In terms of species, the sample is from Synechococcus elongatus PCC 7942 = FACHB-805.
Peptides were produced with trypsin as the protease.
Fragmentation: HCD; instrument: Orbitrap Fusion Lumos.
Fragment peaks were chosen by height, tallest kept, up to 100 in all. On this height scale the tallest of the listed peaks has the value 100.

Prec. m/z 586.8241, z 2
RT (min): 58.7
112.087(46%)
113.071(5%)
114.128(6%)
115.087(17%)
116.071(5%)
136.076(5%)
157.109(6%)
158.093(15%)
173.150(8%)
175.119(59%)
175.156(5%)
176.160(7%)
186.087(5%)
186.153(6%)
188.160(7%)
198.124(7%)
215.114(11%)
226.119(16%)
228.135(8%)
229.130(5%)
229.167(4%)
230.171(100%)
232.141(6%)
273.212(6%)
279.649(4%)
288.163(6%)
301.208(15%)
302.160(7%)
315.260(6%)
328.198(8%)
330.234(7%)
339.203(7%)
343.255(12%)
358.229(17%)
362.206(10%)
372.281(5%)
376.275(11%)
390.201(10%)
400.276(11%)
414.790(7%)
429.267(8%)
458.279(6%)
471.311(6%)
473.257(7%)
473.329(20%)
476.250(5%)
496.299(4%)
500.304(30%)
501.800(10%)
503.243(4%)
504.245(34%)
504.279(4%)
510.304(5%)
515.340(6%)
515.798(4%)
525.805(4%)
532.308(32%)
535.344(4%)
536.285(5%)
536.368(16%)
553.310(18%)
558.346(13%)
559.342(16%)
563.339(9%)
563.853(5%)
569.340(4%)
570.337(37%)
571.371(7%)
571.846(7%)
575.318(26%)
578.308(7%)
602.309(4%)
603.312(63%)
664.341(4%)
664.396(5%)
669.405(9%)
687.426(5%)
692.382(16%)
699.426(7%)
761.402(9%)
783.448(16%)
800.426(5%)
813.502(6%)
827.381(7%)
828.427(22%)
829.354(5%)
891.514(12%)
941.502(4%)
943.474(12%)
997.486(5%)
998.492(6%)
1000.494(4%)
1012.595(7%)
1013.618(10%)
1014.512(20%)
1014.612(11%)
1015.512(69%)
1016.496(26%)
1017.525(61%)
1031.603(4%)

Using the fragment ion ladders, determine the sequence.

The uncharged mass of the precursor at m/z 586.8241 (2+) is 1171.634 Da.

y series, C-terminal residue first, counted from water plus a proton (19.018):
y1 175.119: +156.101 = R
y2 232.141: +57.022 = G
y? 570.337: +338.196 = a gap (residues unknown)
y? 669.405: +99.068 = V
y? 783.448: +114.043 = N
MH+ minus the last y ion: 389.19 = C(+57.02) with the terminal +229.16

Starting from a proton (1.007), the b series reads from the N-terminus:
b1 390.201: +389.194 = C(+57.02) with the terminal +229.16
b2 504.245: +114.044 = N
b3 603.312: +99.067 = V
b5 828.427: +225.115 = a gap that fits P + Q (order open)
b6 941.502: +113.075 = L/I
From the final b ion to the full peptide (MH+, water subtracted): 213.13 = a gap that fits G + R, or N + V (order open)

Together the steps give [TMT6plex]-C[Carbamidomethyl]NV<gap 225.115>LGR, with each open stretch written as its mass. L stands for leucine or isoleucine, which have the same mass.

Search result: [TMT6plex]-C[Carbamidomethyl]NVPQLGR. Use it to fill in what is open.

Gap 225.115 -> PQ (225.111)
Its calculated mass is 1171.633 Da, and the precursor gives 1171.634.

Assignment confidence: very strong, 99%
Fragment annotation: 175.119 -> y1 | 232.141 -> y2 | 570.337 -> y5 | 669.405 -> y6 | 783.448 -> y7 | 390.201 -> b1 | 504.245 -> b2 | 603.312 -> b3 | 828.427 -> b5 | 941.502 -> b6 | 157.109 -> y1-H2O | 158.093 -> y1-NH3 | 215.114 -> y2-NH3 | 328.198 -> y3-NH3 | 553.310 -> y5-NH3 | 362.206 -> a1 | 476.250 -> a2 | 575.318 -> a3 | 800.426 -> a5 | 578.308 -> precursor-NH3^2 | 339.203 -> internal PQL | 112.087 -> immonium R-NH3 | 230.171 -> tag ion